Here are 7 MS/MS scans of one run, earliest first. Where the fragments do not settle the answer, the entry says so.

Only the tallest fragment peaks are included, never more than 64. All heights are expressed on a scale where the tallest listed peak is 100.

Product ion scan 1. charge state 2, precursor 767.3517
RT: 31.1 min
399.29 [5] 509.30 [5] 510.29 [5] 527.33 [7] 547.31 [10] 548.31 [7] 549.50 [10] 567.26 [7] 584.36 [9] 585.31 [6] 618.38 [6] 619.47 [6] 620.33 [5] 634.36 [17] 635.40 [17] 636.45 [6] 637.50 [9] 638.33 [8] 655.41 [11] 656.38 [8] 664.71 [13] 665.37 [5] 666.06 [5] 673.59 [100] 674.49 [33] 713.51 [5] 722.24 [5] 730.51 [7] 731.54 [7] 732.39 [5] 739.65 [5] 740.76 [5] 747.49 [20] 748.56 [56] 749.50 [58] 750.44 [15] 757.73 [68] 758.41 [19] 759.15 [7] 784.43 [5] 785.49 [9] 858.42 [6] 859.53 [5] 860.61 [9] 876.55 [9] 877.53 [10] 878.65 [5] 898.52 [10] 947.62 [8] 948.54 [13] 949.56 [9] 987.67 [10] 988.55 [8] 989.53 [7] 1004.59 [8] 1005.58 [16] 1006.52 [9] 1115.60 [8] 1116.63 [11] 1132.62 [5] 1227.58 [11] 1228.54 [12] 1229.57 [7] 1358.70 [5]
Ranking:
- AVTEQGAELSN(deam)EER: fairly high
Theoretical neutral mass: 1532.6954 Da
Protein match: 14-3-3 protein theta (Ywhaq, P68254)
Residues: 28-41
Observed mass: 1532.689 Da
Ion assignments: [(548.31, "y4"), (635.40, "y5"), (748.56, "y6"), (877.53, "y7"), (948.54, "y8"), (1005.58, "y9"), (618.38, "y5-17"), (730.51, "y6-18"), (731.54, "y6-17"), (1115.60, "y10-18"), (1116.63, "y10-17"), (673.59, "y12-18(2+)"), (758.41, "parent-18(2+)"), (636.45, "y5 isotope"), (878.65, "y7 isotope"), (949.56, "y8 isotope"), (1006.52, "y9 isotope")]

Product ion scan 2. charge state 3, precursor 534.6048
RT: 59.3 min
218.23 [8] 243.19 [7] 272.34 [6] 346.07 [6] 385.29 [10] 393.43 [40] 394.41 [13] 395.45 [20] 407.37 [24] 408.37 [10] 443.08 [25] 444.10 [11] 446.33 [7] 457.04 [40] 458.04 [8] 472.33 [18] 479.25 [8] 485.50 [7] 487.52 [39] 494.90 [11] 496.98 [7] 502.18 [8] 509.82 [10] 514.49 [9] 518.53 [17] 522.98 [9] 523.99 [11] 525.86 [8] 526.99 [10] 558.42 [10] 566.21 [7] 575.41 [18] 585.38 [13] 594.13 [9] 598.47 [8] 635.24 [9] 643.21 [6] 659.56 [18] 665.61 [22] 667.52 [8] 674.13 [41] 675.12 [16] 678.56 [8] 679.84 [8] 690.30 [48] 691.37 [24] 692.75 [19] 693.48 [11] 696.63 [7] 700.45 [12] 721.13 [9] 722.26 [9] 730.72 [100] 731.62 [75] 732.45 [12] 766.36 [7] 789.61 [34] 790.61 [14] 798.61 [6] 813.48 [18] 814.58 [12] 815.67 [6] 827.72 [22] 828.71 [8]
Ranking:
- AALC(cam)HFIVDELN(deam)AK: high
Theoretical neutral mass: 1600.7919 Da
Protein match: Beta-soluble NSF attachment protein (Napb, P28663)
Residues: 209-222
Observed mass: 1600.793 Da
Ion assignments: [(218.23, "y2"), (446.33, "y4"), (575.41, "y5"), (690.30, "y6"), (789.61, "y7"), (395.45, "y7(2+)"), (594.13, "y10(2+)"), (674.13, "y11(2+)"), (730.72, "y12(2+)"), (487.52, "y12(3+)"), (700.45, "b6"), (813.48, "b7"), (407.37, "b7(2+)"), (457.04, "b8(2+)"), (514.49, "b9(2+)"), (691.37, "y6 isotope"), (790.61, "y7 isotope")]

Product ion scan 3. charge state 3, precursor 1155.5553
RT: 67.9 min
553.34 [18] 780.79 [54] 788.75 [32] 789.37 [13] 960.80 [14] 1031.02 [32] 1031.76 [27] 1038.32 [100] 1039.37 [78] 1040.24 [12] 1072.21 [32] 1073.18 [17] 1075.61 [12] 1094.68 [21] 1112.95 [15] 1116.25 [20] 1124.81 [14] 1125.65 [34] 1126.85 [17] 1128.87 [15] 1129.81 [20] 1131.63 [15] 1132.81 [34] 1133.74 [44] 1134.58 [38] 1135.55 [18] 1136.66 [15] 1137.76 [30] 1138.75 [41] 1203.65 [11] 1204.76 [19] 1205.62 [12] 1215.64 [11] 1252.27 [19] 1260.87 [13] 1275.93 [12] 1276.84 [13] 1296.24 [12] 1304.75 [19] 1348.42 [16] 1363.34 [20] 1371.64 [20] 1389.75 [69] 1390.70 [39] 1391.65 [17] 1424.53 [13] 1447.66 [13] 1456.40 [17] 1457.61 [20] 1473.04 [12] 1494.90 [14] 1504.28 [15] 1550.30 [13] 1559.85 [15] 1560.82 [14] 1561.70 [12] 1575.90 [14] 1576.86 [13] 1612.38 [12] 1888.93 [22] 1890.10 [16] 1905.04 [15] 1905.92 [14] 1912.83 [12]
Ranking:
- QQLQSTFEGQEIPMTGIPM(ox)Q(deam)PVYQYPPDPK: very low
- QQLQSTFEGQEIPM(ox)TGIPMQPVYQYPPDPK via the M+1 peak: very low
- QQLQSTFEGQEIPMTGIPM(ox)QPVYQYPPDPK via the M+1 peak: very low
Observed mass: 3463.644 Da
Ion assignments (first sequence): [(553.34, "y5"), (1203.65, "y10"), (788.75, "y13(2+)"), (1038.32, "y18(2+)"), (1252.27, "y22(2+)"), (1389.75, "b12"), (1888.93, "b17"), (1131.63, "b20(2+)"), (1371.64, "b12-18"), (1447.66, "b25-18(2+)"), (1390.70, "b12 isotope"), (1890.10, "b17 isotope")]

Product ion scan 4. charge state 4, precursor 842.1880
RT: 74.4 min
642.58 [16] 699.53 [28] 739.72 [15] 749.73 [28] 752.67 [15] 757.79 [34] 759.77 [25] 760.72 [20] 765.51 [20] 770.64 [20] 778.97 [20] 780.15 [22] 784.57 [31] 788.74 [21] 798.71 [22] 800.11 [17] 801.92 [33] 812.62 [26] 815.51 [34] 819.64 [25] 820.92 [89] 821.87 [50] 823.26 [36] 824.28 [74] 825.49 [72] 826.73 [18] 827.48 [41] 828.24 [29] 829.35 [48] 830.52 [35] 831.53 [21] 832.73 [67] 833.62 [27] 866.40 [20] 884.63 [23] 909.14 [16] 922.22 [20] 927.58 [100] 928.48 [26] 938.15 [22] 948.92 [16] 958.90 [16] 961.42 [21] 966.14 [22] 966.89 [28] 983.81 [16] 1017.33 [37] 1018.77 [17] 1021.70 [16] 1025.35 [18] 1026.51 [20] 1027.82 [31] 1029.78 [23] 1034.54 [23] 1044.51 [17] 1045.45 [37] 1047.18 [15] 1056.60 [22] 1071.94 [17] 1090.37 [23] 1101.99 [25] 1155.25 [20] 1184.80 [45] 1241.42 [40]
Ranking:
- VLN(deam)QVVLPGEELVLPDHEDVDGLGGAGEQPLR: very low
- VLNQVVLPGEELVLPDHEDVDGLGGAGEQPLR via the M+1 peak: very low
- VLNQ(deam)VVLPGEELVLPDHEDVDGLGGAGEQPLR: very low
Observed mass: 3364.723 Da
Ion assignments (first sequence): [(699.53, "y6"), (827.48, "y8"), (884.63, "y9"), (927.58, "b17(2+)")]

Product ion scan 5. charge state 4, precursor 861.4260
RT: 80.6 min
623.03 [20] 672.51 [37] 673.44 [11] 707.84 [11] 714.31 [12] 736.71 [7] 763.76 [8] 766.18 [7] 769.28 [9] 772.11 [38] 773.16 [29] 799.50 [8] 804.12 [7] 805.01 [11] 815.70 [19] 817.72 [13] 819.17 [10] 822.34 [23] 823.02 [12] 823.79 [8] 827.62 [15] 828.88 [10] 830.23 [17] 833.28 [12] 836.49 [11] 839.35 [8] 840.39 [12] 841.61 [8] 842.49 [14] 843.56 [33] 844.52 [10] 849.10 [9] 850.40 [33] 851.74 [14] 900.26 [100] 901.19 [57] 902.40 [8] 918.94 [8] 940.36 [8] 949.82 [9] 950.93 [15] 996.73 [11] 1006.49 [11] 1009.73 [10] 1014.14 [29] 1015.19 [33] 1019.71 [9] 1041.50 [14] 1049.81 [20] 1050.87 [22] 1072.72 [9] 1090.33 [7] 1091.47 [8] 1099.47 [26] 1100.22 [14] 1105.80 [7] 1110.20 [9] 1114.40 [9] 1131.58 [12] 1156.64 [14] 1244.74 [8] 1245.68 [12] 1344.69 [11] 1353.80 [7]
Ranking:
- LAENSASSEELLVAEVGISDYGDKLN(deam)MELSEK via the M+1 peak: low
- LAENSASSEELLVAEVGISDYGDKLNMELSEK via the M+2 peak: low
The extra dalton could be deamidation or an isotope peak.
Protein match: Endoplasmic reticulum resident protein 29 (Erp29, P57759)
Residues: 78-109
Observed mass: 3441.675 Da (M+1 peak)
Ion assignments (first sequence): [(772.11, "y13(2+)"), (900.26, "y16(2+)"), (1099.47, "y20(2+)"), (1131.58, "b11"), (1244.74, "b12"), (850.40, "b17(2+)"), (1353.80, "b26(2+)")]

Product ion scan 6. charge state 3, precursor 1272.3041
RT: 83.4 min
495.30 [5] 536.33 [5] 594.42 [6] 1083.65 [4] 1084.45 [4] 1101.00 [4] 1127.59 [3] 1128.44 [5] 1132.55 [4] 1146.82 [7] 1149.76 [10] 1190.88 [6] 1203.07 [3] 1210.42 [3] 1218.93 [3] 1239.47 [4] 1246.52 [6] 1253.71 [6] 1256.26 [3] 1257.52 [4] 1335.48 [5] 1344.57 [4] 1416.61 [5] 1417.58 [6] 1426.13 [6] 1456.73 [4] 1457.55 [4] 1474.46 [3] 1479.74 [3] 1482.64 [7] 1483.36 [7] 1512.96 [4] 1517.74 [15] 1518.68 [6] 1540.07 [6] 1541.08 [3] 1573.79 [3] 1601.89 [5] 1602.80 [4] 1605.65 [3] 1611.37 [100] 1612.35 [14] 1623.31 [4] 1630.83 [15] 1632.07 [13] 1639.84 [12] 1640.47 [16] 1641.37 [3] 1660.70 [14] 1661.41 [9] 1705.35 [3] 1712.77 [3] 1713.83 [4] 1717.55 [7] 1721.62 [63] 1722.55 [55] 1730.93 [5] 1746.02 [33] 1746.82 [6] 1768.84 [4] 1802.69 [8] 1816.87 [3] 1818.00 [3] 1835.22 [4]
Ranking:
- NPLGLVPVLENSQ(deam)GHLVTESVITC(cam)EYLDEAYPEK: low
- NPLGLVPVLEN(deam)SQGHLVTESVITC(cam)EYLDEAYPEK: very low
Localization is not certain.
Protein match: Glutathione S-transferase omega-1 (Gsto1, O09131)
Residues: 67-100
Observed mass: 3813.890 Da
Ion assignments (first sequence): [(536.33, "y4"), (1127.59, "y9"), (1416.61, "y11"), (1517.74, "y12"), (1630.83, "y13"), (1816.87, "y15"), (1335.48, "y23(2+)"), (1456.73, "y25(2+)"), (1611.37, "y28(2+)"), (1660.70, "y29(2+)"), (1717.55, "y30(2+)"), (1746.02, "y31(2+)"), (1802.69, "y32(2+)"), (495.30, "b5"), (594.42, "b6"), (1146.82, "b11"), (1768.84, "b17"), (1149.76, "b22(2+)"), (1640.47, "b30(2+)"), (1721.62, "b31(2+)"), (1835.22, "b33(2+)"), (1518.68, "y12 isotope"), (1818.00, "y15 isotope")]

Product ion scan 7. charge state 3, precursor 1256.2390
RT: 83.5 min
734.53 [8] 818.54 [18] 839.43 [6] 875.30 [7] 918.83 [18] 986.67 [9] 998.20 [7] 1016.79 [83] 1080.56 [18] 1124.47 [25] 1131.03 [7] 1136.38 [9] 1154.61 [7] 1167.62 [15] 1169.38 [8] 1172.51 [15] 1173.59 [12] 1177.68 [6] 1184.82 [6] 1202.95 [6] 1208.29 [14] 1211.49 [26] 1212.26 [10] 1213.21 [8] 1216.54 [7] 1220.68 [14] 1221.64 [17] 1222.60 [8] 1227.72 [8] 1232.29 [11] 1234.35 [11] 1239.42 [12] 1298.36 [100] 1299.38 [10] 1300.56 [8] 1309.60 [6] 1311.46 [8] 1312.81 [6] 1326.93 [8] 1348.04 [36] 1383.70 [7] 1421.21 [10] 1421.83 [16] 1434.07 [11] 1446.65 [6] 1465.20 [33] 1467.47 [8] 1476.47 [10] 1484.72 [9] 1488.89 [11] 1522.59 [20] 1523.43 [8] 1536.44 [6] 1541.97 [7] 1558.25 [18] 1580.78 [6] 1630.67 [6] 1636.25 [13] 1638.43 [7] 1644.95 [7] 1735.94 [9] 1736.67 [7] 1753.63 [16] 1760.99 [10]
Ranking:
- SC(pam)GSSC(cam)ADSFVSSSSSQPVSIFSTSQVHDLIFWR: medium
Observed mass: 3765.695 Da
Ion assignments: [(734.53, "y5"), (986.67, "y7"), (1488.89, "y12"), (818.54, "y13(2+)"), (875.30, "y14(2+)"), (918.83, "y15(2+)"), (1016.79, "y17(2+)"), (1080.56, "y18(2+)"), (1124.47, "y19(2+)"), (1167.62, "y20(2+)"), (1211.49, "y21(2+)"), (1298.36, "y23(2+)"), (1348.04, "y24(2+)"), (1421.21, "y25(2+)"), (1465.20, "y26(2+)"), (1522.59, "y27(2+)"), (1558.25, "y28(2+)"), (1753.63, "y32(2+)"), (1169.38, "y32(3+)"), (1227.72, "y33(3+)"), (839.43, "b8"), (1172.51, "b11"), (1735.94, "b17"), (1234.35, "b24(2+)"), (1630.67, "b31(2+)"), (1383.70, "y11-18"), (1154.61, "b11-18"), (1131.03, "b22-18(2+)"), (1173.59, "b11 isotope")]

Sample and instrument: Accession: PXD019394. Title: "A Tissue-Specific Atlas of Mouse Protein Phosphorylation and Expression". organism=Mus musculus. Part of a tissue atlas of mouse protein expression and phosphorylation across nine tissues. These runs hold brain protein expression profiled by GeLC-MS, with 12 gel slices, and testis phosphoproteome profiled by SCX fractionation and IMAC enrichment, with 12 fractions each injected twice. Sample details: run type: fraction series; material: brain; extract: whole proteome, in-gel tryptic digest; fraction: 10. Enzyme used for proteolysis: trypsin. For these measurements the instrument was LTQ Orbitrap and fragmentation was done by CID. Fragments were measured at unit resolution, so match them within 0.5 m/z.